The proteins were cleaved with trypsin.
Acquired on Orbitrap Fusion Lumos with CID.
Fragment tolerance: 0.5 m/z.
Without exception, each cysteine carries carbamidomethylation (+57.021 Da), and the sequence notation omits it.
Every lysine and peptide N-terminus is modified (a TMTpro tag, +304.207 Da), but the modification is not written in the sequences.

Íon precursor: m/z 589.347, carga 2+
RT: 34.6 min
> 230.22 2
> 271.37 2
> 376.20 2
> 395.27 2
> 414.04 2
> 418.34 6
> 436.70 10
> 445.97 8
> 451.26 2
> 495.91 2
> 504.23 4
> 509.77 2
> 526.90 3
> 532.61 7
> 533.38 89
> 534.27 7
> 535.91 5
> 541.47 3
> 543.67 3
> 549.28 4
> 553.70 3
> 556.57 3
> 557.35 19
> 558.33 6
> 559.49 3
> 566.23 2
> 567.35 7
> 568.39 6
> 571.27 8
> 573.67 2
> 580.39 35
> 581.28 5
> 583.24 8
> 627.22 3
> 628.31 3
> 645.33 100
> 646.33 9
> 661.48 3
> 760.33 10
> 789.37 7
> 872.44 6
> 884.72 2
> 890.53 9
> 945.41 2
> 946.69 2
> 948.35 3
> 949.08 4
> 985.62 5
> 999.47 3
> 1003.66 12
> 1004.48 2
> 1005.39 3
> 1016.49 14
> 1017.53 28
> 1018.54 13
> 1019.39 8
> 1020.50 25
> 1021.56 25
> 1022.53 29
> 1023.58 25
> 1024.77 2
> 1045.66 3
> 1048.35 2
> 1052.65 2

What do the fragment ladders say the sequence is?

For the precursor at m/z 589.347 in charge state 2+, the neutral mass is 1176.679 Da.

From the N-terminus, the b series, with one proton (1.007) as its origin:
b1 418.34: +417.33 = L/I with the terminal +304.21
b2 533.38: +115.04 = D
b3 661.48: +128.10 = Q
b4 789.37: +127.89 = Q
b5 890.53: +101.16 = T
b6 1003.66: +113.13 = L/I
Spacing between the final b ion and MH+ minus water: 156.02 = R

Peptide match LDQQTLR; calc. mass 1176.679 Da. The steps do not tell L from I, so the letters chosen there are not shown by the ladders.

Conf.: almost certain
Peak assignments: 645.33 = y5 | 760.33 = y6 | 418.34 = b1 | 533.38 = b2 | 661.48 = b3 | 789.37 = b4 | 890.53 = b5 | 1003.66 = b6 | 872.44 = b5-H2O | 985.62 = b6-H2O | 580.39 = prec-H2O(2+) | 534.27 = b2 iso1 | 646.33 = y5 iso1 | 1004.48 = b6 iso1